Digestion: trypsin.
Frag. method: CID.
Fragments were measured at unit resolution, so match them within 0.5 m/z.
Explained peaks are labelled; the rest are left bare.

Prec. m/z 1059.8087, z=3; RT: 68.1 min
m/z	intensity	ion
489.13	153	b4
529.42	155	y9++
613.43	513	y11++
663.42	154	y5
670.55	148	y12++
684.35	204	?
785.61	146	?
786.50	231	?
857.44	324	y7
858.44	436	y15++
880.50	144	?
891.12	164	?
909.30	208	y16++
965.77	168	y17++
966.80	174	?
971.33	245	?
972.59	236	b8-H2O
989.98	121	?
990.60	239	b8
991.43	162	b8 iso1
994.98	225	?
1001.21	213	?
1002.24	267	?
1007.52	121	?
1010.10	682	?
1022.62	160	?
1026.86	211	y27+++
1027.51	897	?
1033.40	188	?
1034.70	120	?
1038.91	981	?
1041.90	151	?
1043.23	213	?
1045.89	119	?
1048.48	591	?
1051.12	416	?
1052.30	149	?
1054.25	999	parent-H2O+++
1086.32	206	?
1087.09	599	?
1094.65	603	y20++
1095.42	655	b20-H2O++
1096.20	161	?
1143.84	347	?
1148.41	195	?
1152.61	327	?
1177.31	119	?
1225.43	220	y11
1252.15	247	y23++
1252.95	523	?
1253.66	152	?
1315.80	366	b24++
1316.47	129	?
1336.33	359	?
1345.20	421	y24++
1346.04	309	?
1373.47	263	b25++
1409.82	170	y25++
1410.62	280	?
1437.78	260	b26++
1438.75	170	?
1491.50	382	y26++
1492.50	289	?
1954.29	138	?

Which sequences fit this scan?
VPYEWSLDGISNTQTM[+15.9949]NPASLGHDDEER
Match confidence: 99%